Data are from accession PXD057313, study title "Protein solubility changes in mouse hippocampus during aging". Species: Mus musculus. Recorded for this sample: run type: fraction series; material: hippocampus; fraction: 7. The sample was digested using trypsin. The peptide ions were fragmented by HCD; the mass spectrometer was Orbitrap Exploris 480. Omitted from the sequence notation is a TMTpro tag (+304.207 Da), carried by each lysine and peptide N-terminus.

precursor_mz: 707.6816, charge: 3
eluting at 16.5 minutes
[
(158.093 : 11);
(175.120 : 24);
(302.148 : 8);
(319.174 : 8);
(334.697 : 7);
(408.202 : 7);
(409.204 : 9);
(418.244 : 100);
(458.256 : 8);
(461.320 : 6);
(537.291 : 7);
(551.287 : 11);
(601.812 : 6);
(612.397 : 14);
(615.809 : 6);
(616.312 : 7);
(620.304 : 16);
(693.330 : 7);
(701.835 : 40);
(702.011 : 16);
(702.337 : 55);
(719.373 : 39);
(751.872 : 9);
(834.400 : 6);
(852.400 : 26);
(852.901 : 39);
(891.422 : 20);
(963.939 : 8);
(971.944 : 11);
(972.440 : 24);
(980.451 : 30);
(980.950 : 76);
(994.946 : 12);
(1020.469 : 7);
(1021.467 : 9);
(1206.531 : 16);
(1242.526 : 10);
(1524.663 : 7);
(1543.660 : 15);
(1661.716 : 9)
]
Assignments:
* 175.120 = y1+
* 319.174 = y3+
* 418.244 = y4+
* 620.304 = y6+
* 719.373 = y7+
* 834.400 = y8+
* 891.422 = y9+
* 1020.469 = y10+
* 1206.531 = y12+
* 461.320 = b1+
* 458.256 = b5++
* 551.287 = b7++
* 615.809 = b8++
* 701.835 = b10++
* 852.400 = b13++
* 158.093 = y1-NH3+
* 302.148 = y3-NH3+
* 334.697 = b3-NH3++
* 702.011 = prec-NH3+++
* 616.312 = b8++ 13C
* 702.337 = b10++ 13C
* 852.901 = b13++ 13C
Sequence: RHSTEGEEGDVSDVGSR
Est. probability: 99%
Modifications: only the fixed ones; Formula: C78[13C]7H138N26[15N]2O35; Intensity explained: 64%; Cleavages seen: 10 of 16; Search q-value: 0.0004; Species: Mus musculus; Measured neutral mass: 2120.023 Da; Order not fixed by the main ion series: H2-E5, G6-E7, S12-D13, G15-S16